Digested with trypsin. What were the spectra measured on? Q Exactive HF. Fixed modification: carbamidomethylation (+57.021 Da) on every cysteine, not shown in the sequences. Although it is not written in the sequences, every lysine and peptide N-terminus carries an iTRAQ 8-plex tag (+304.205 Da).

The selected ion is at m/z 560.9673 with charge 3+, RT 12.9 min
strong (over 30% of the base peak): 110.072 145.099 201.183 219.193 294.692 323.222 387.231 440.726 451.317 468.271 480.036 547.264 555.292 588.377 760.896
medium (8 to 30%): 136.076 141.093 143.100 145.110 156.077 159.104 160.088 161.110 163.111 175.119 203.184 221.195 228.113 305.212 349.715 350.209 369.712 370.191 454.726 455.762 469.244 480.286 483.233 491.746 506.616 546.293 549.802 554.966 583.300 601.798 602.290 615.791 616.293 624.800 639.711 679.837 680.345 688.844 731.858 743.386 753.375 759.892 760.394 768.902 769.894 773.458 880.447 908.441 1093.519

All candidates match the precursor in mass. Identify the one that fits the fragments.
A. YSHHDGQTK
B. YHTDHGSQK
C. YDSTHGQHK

Best fit: C
How many b and y ions does each candidate match? 3 for A, 3 for B and 15 for C.

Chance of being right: 99%
Peak assignments: 110.072 -> immonium H; 136.076 -> immonium Y; 294.692 -> y2++; 305.212 -> cleaved tag; 350.209 -> y3-NH3++; 387.231 -> y4++; 451.317 -> y1; 454.726 -> b5++; 455.762 -> y5++; 468.271 -> b1; 483.233 -> b6++; 547.264 -> b7++; 549.802 -> y7++; 554.966 -> p-H2O+++; 555.292 -> p-NH3+++; 583.300 -> b2; 588.377 -> y2; 615.791 -> b8++; 616.293 -> b8++ isotope; 753.375 -> b4-H2O; 773.458 -> y4; 880.447 -> a5; 908.441 -> b5; 1093.519 -> b7